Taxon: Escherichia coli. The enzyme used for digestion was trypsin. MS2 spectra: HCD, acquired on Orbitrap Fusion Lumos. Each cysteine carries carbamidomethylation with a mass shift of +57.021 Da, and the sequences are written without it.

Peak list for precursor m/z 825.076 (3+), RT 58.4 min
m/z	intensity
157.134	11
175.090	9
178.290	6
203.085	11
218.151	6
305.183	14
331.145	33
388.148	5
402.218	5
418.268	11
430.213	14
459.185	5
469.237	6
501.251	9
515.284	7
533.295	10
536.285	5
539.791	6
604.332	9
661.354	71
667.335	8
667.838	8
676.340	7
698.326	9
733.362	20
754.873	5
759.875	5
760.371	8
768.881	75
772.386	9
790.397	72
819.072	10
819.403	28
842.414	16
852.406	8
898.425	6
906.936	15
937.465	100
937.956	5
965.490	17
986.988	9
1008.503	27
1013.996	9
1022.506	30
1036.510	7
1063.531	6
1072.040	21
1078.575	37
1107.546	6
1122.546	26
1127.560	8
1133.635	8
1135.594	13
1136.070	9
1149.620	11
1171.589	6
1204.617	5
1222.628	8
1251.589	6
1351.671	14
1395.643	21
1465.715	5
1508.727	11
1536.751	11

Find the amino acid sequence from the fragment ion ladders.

The precursor appears at m/z 825.076 with charge 3+; its neutral mass is 2472.206 Da.

The y ladder begins at 19.018 (water plus a proton) and is read from the C-terminus:
y2 218.151: +199.133 = a gap consistent with A + K
y3 305.183: +87.032 = S
y4 418.268: +113.085 = L/I
y5 533.295: +115.027 = D
y6 604.332: +71.037 = A
y7 661.354: +57.022 = G
y8 790.397: +129.043 = E
y9 937.465: +147.068 = F
y10 1008.503: +71.038 = A
y11 1122.546: +114.043 = N
y12 1251.589: +129.043 = E
y14 1395.643: +144.054 = a gap consistent with G + S
y15 1508.727: +113.084 = L/I
Last y ion to whole peptide (MH+): 964.49 = an unresolved gap

b ions in order from the N-terminus, measured from a proton (1.007):
b2 203.085: +202.078 = a gap consistent with A + M, or D + S, or T + T
b3 331.145: +128.060 = Q
b4 430.213: +99.068 = V
b5 501.251: +71.038 = A
b 852.406: +351.155 = an unresolved gap
b 965.490: +113.084 = L/I
b 1078.575: +113.085 = L/I
b 1135.594: +57.019 = G
b 1222.628: +87.034 = S
b 1351.671: +129.043 = E
b 1465.715: +114.044 = N
b 1536.751: +71.036 = A

Combined: [gap 202.078]QVA[gap 351.155]LLGSENAFEGADLS[gap 199.133]. These steps give only the mass of each gap. Each L may be isoleucine.

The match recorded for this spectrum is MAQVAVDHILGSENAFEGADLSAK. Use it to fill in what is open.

The gap of 202.078 is MA, calculated 202.078.
The gap of 351.155 is VDH, calculated 351.154.
The gap of 199.133 is AK, calculated 199.132.
Its calculated mass is 2472.195 Da, and the precursor gives 2472.206.

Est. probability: 99%
Fragment annotation: y2 at 218.151, y3 at 305.183, y4 at 418.268, y5 at 533.295, y6 at 604.332, y7 at 661.354, y8 at 790.397, y9 at 937.465, y9 2+ at 469.237, y10 at 1008.503, y11 at 1122.546, y12 at 1251.589, y14 at 1395.643, y14 2+ at 698.326, y15 at 1508.727, y15 2+ at 754.873, y19 2+ at 986.988, y20 2+ at 1022.506, y21 2+ at 1072.040, y22 2+ at 1136.070, y23 2+ at 1171.589, b2 at 203.085, b3 at 331.145, b4 at 430.213, b5 at 501.251, b8 at 852.406, b9 at 965.490, b10 at 1078.575, b10 2+ at 539.791, b11 at 1135.594, b12 at 1222.628, b13 at 1351.671, b13 2+ at 676.340, b14 at 1465.715, b14 2+ at 733.362, b15 at 1536.751, b15 2+ at 768.881, b16 2+ at 842.414, b17 2+ at 906.936, y5-H2O at 515.284, y8-H2O at 772.386, y20-NH3 2+ at 1013.996, y21-NH3 2+ at 1063.531, y22-NH3 2+ at 1127.560, b12-H2O at 1204.617, b13-H2O 2+ at 667.335, b15-H2O 2+ at 759.875, b15-NH3 2+ at 760.371, b17-NH3 2+ at 898.425, a2 at 175.090, a4 at 402.218, precursor-H2O 3+ at 819.072, precursor-NH3 3+ at 819.403, GSEN internal at 388.148, b13-H2O 2+ iso1 at 667.838